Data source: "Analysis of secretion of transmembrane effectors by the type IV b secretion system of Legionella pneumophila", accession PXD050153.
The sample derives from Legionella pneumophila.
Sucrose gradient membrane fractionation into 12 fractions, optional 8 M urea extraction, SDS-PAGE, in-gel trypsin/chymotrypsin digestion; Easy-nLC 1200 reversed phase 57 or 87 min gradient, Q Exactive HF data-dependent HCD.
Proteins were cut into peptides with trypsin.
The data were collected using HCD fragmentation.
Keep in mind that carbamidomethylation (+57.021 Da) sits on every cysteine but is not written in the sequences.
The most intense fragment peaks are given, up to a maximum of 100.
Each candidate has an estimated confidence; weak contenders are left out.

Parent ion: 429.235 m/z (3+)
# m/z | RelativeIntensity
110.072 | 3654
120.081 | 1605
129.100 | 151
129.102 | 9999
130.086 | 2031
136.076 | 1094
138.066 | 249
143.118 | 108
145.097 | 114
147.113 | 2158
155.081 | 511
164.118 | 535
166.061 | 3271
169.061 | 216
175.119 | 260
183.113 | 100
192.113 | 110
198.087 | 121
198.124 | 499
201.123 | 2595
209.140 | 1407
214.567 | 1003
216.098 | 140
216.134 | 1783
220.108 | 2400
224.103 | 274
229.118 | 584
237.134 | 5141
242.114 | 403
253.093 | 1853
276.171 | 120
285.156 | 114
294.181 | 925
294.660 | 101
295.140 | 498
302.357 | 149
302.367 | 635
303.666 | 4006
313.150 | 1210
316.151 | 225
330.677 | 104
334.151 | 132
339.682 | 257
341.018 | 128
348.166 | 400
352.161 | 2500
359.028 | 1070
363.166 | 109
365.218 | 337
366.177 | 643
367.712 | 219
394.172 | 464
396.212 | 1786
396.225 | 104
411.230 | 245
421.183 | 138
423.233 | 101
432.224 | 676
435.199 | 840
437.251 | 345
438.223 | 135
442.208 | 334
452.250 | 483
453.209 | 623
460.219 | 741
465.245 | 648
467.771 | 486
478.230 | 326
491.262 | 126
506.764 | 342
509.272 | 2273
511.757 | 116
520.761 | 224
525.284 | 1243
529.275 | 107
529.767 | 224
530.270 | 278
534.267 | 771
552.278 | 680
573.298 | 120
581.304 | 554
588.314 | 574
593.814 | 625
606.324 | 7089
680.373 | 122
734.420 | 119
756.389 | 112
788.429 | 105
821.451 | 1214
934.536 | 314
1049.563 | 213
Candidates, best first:
#1 VHDLSKPGSAFK	high
Molecular formula: C58H92N16O17; Matched intensity: 79%; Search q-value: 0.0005
Explained peaks:
ion	m/z
y1-H2O	129.10
y6	606.32
b2	237.13
y6²⁺	303.67
imm H	110.07
LS internal	201.12
b3	352.16
y5	509.27
y1	147.11
y1-NH3	130.09
HD internal	253.09
y11³⁺	396.21
SK internal	216.13
imm F	120.08
a2	209.14
y10²⁺	525.28
y8	821.45
PGSA internal	313.15
y2	294.18
b5-H2O	534.27
PGSAF internal	460.22
b5	552.28
b4	465.25
HDL internal	366.18
y11²⁺	593.81
HDLS internal	453.21
DL internal	229.12
y6-H2O	588.31
PG internal	155.08
SK-H2O internal	198.12
y9²⁺	467.77
y4	452.25
PGS internal	242.11
a4	437.25
y3	365.22
y9	934.54
PGS-H2O internal	224.10
y8²⁺	411.23
DLS internal	316.15
y7²⁺	367.71
y10	1049.56
GSA internal	216.10
b3-H2O	334.15
y5-H2O	491.26
b6	680.37
GSA-H2O internal	198.09
y2-H2O	276.17
y7	734.42
GSAF internal	363.17
y6-H2O²⁺	294.66
parent-H2O³⁺	423.23
y3²⁺	183.11